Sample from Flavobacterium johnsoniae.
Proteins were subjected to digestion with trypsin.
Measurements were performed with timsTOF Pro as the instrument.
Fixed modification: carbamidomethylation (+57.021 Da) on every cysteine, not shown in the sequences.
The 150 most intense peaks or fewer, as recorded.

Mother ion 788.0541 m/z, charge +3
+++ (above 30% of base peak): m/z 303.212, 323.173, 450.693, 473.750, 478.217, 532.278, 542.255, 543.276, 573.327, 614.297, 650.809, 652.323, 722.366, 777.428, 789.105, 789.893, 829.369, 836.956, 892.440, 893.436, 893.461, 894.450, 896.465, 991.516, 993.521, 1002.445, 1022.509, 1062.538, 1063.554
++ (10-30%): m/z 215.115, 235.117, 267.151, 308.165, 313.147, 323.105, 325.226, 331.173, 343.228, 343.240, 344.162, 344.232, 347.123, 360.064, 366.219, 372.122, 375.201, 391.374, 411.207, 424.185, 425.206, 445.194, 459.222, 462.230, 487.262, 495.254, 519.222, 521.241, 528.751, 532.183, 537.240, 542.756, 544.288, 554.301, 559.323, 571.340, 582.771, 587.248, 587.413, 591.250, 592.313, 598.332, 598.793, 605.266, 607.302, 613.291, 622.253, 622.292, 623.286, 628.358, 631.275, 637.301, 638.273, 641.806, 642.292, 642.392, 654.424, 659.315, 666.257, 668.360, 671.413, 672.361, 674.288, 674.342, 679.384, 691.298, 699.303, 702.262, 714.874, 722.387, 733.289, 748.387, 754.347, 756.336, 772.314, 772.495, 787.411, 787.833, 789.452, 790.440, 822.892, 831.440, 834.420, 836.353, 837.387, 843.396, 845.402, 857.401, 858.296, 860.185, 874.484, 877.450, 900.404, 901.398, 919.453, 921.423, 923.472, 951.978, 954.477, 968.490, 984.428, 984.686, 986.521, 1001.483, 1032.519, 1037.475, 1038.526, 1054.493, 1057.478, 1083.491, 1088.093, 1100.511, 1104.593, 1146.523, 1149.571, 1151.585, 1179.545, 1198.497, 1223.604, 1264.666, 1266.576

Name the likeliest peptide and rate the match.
{"FFEYNQATVLSAVDGFTEPVK": "99%"}

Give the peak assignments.
267.151 [a2], 343.228 [y3], 424.185 [b3], 487.262 [y9-H2O++], 573.327 [y5], 587.248 [b4], 672.361 [y13-H2O++], 777.428 [y7], 831.440 [y16++], 892.440 [y8], 900.404 [b7], 984.428 [b8-NH3], 991.516 [y9], 1062.538 [y10], 1083.491 [b9-NH3], 1100.511 [b9], 1149.571 [y11]

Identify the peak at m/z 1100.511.
The peak at m/z 1100.511 is assigned to b9, which represents the first 9 residues (FFEYNQATV), charge 1+.

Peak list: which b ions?
b3, b4, b7 and b9.